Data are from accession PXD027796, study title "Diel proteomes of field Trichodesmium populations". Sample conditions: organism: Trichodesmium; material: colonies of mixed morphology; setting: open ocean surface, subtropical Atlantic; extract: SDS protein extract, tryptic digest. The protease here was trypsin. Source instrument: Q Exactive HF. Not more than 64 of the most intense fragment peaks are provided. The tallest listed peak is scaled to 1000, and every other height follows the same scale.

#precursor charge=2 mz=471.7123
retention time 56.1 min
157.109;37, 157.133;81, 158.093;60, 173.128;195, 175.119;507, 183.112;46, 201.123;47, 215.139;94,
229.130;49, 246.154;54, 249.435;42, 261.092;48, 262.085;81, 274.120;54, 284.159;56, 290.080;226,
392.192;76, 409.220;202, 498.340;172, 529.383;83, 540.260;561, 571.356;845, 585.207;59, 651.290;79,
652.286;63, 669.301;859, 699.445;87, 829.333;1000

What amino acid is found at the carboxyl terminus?
Arginine (R)

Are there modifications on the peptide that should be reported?
Yep: carbamidomethylation on C2.

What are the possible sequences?
IC[+57.0215]EMYAR
Estimated probability: 99%
Other possibilities: nothing close

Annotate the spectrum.
157.109 [y1-18], 158.093 [y1-17], 175.119 [y1], 229.130 [y2-17], 246.154 [y2], 261.092 [internal-EM], 262.085 [internal-C[+57.0215]E-28], 274.120 [b2], 290.080 [internal-C[+57.0215]E], 392.192 [y3-17], 409.220 [y3], 540.260 [y4], 651.290 [y5-18], 669.301 [y5], 829.333 [y6]

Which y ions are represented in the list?
y1, y2, y3, y4, y5 and y6.

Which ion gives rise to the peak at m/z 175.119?
The annotation at m/z 175.119 is y1, which stands for the last residue (R), charge 1+.

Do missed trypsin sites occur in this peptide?
None present.